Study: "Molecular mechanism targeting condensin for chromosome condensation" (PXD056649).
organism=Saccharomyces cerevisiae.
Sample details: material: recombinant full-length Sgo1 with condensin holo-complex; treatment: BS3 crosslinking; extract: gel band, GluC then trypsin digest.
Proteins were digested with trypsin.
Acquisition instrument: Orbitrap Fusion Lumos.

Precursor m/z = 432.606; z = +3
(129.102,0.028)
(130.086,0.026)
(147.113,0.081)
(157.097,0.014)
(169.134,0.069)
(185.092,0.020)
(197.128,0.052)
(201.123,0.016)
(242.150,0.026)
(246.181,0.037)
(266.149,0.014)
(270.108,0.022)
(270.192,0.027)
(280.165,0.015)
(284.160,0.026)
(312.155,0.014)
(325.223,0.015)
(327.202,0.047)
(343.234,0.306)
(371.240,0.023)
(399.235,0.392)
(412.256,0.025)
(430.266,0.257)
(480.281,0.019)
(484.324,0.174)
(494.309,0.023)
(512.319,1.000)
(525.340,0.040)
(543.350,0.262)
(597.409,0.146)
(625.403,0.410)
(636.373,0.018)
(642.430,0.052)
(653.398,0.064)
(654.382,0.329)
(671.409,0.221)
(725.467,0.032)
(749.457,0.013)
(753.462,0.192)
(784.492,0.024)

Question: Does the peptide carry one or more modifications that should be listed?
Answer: None.

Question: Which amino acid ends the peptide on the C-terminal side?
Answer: Lysine, K.

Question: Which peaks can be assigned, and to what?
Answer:
147.11 y1
246.18 y2
343.23 y3
430.27 y4
543.35 y5
671.41 y6
784.49 y7
270.19 b2
399.24 b3
512.32 b4
625.40 b5
753.46 b6
129.10 y1-H2O
130.09 y1-NH3
325.22 y3-H2O
412.26 y4-H2O
525.34 y5-H2O
653.40 y6-H2O
654.38 y6-NH3
327.20 y6-H2O++
494.31 b4-H2O
371.24 a3
484.32 a4
597.41 a5
725.47 a6
157.10 int(SP-CO)
169.13 int(PV-CO)
185.09 int(SP)
197.13 int(PV)
201.12 int(LS)
242.15 int(LQ)
266.15 int(SPV-H2O)
284.16 int(SPV)

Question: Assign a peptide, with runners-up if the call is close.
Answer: RLELLQLSPVK - confident

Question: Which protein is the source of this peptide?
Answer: Structural maintenance of chromosomes protein 4 (SMC4, Q12267), residues 121 to 131.

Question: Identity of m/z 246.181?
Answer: m/z 246.181, ion y2, the last 2 residues (VK), charge 1+.